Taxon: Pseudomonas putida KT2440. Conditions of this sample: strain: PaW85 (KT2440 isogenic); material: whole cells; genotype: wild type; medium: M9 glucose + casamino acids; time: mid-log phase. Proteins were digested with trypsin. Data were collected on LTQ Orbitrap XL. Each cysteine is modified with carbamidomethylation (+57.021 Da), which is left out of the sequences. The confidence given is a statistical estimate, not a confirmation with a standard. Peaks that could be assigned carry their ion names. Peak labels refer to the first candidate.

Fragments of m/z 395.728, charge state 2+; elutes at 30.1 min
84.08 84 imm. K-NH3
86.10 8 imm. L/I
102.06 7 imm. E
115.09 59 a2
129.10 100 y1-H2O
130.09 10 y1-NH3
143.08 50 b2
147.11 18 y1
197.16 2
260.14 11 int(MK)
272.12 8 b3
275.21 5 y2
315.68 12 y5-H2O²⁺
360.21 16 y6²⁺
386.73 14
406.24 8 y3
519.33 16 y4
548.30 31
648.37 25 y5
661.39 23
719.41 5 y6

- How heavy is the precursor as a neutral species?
  (m/z − 1.00728) × 2 = 789.441 Da.

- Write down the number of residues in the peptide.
  It contains 7 residues.

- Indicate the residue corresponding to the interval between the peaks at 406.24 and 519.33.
  A difference of 113.09 is observed; it matches leucine or isoleucine (L/I), residue mass 113.08.

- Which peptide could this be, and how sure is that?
  AAEIMKK
Estimated confidence: confident, 99%

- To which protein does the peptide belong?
  Large ribosomal subunit protein uL22 (rplV, Q88QN0), residues 43 to 49.